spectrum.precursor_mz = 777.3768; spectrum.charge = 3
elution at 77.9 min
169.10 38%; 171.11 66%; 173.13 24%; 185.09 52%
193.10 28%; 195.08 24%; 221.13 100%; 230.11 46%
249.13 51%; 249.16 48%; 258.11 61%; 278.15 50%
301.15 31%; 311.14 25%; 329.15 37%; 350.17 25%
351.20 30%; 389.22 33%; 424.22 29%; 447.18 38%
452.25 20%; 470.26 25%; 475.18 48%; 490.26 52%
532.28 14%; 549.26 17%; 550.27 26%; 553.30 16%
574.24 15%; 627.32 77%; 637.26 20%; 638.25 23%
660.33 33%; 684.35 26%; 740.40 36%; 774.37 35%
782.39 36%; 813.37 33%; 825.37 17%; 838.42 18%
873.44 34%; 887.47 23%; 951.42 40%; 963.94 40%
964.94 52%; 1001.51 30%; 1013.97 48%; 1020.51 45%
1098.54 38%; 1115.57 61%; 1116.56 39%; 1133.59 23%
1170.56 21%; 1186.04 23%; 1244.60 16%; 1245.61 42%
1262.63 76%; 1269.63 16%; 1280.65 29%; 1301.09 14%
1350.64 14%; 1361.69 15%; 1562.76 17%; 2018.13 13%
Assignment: QEAYYLSNVFNNFIHTNQK (confident, 99%)
Monoisotopic mass: 2329.1127 Da
Precursor error: -1.8 ppm
Explained intensity: 39%
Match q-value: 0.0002
Protein match: NADH:ubiquinone reductase (non-electrogenic) (PF3D7_0915000, Q8I302)
Residues: 441-459
Precursor neutral mass: 2329.109 Da
Stretches of unproven order: Q1-E2, S7-N8, N17-K19
Peak labels: y5+ = 627.32; y10+ = 1262.63; b2+ = 258.11; y9+ = 1115.57; y4+ = 490.26; b4-NH3+ = 475.18; a2+ = 230.11; y10-NH3+ = 1245.61; b8-H2O+ = 951.42; y9-NH3+ = 1098.54; b3+ = 329.15; y6+ = 740.40; y3+ = 389.22; a3+ = 301.15; y8+ = 1001.51; b3-H2O+ = 311.14; b5-NH3+ = 638.25; y7+ = 887.47; b5-H2O+ = 637.26; y14++ = 838.42; y13+ = 1562.76; y11+ = 1361.69

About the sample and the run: The sample is from Plasmodium falciparum 3D7. The study identifies proteins associated with var virulence gene regulatory elements in Plasmodium falciparum by targeting a tagged, catalytically inactive Cas9 to var promoters or introns, cross-linking, and immunoprecipitating chromatin for label-free proteomics. A non-targeted dCas9 strain served as background control, with replicate immunoprecipitations per strain. The sample: strain: 3D7. Peptides were produced with trypsin as the protease. Spectra from Q Exactive HF-X, fragmentation method HCD.